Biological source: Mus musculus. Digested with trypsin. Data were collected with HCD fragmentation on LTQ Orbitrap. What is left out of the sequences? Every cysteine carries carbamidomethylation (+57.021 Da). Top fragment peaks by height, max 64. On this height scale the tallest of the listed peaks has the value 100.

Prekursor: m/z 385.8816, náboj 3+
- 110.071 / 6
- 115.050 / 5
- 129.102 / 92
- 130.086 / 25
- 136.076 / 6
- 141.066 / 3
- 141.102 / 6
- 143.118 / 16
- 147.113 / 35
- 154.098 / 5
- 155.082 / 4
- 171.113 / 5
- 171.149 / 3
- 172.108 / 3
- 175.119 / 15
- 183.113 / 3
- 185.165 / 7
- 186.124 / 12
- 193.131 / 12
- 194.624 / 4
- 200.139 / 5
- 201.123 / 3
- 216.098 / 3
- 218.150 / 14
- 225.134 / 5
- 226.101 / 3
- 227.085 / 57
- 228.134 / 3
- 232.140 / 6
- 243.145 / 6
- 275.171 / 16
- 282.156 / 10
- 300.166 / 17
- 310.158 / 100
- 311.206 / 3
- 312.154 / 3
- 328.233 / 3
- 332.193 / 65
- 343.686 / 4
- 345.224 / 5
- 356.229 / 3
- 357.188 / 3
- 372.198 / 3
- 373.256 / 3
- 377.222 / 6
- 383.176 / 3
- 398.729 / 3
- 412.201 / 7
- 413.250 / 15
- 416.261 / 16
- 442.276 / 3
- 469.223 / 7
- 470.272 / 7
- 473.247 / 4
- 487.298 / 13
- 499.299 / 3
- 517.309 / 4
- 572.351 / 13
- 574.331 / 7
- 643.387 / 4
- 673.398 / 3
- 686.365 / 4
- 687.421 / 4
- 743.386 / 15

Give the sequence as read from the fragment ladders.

From precursor m/z 385.8816 and charge 3+, the neutral mass comes to 1154.623 Da.

y series, read from the C-terminus, beginning at water plus a proton (19.018):
y1 147.113: +128.095 = K
y2 218.150: +71.037 = A
y3 275.171: +57.021 = G
y4 332.193: +57.022 = G
y5 686.365: +354.172 = K(+226.08)
y6 743.386: +57.021 = G
From the last y ion to the whole peptide (MH+): 412.24 = an unassigned stretch

From the N-terminus, the b series, with one proton (1.007) as its origin:
b? 115.050: +114.043 = possibly N, or G + G
b? 243.145: +128.095 = K
b? 300.166: +57.021 = G
b? 413.250: +113.084 = L/I
b? 470.272: +57.022 = G

Partial sequence: [114.043 Da]KGLGK[+226.0776]GGAK. L is written for L/I.

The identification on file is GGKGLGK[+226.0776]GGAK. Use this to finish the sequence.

The gap of 114.043 is GG, calculated 114.043.
The peptide's calculated mass is 1154.623 Da.

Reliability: 0.90
Fragment ions: 129.102 is y(1)-H2O, 332.193 is y(4), 147.113 is y(1), 130.086 is y(1)-NH3, 300.166 is b(4), 275.171 is y(3), 413.250 is b(5), 743.386 is y(6), 218.150 is y(2), 282.156 is b(4)-H2O, 469.223 is GK[+226.0776]G internal, 470.272 is b(6), 243.145 is b(3), 225.134 is b(3)-H2O, 200.139 is y(2)-H2O, 115.050 is b(2), 343.686 is y(5) 2+, 686.365 is y(5), 356.229 is GKGL internal, 372.198 is y(6) 2+, 228.134 is GLG internal, 442.276 is a(6), 201.123 is y(2)-NH3